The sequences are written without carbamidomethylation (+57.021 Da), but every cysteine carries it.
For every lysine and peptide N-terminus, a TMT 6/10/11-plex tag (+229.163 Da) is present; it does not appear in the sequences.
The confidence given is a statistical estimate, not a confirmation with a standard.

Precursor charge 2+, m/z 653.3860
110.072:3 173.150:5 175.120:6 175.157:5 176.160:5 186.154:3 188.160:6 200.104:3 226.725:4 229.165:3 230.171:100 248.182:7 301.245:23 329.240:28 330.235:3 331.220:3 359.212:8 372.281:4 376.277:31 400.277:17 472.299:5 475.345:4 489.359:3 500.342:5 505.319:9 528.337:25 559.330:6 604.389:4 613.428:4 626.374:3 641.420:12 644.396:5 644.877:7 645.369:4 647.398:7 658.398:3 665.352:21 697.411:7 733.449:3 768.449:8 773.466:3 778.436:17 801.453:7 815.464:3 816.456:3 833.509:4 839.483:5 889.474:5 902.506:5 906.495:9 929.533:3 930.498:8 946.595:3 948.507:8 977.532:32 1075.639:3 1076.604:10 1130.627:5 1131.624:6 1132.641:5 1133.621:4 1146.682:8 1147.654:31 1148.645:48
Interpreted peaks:
* 376.28 = y1 +K
* 505.32 = y2 +E
* 665.35 = y3 +C
* 778.44 = y4 +L
* 906.50 = y5 +Q
* 977.53 = y6 +A
* 329.24 = b1 +V
* 400.28 = b2 +A
* 528.34 = b3 +Q
* 641.42 = b4 +L
* 801.45 = b5 +C
* 930.50 = b6 +E
* 889.47 = y5-NH3
* 301.25 = a1
* 372.28 = a2
* 500.34 = a3
* 613.43 = a4
* 773.47 = a5
* 902.51 = a6
* 644.88 = p-NH3 2+
* 200.10 = internal-AQ
* 230.17 = cleaved tag
* 645.37 = p-NH3 2+ 13C
Rank 1: VAQLCEK (0.90)
Elemental formula: C51[13C]8H102N12[15N]2O16S
Theoretical neutral mass: 1304.7528 Da
Matched intensity: 58%
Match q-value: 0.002
Observed mass: 1304.757 Da
Stretches of unproven order: none

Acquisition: Taxonomy: Arabidopsis thaliana. The study compares the proteome response to endoplasmic reticulum stress, induced by tunicamycin, in seedlings of two Arabidopsis ecotypes (Col and Ler) differing in stress sensitivity, with a bzip28 bzip60 double mutant in the Col background as a further control. Untreated and treated seedlings were analysed in three biological replicates using TMT isobaric labelling, so each run holds a mix of conditions. Sample details: material: whole seedlings. Enzyme: trypsin. Instrument used: Q Exactive. Fragmentation used: HCD.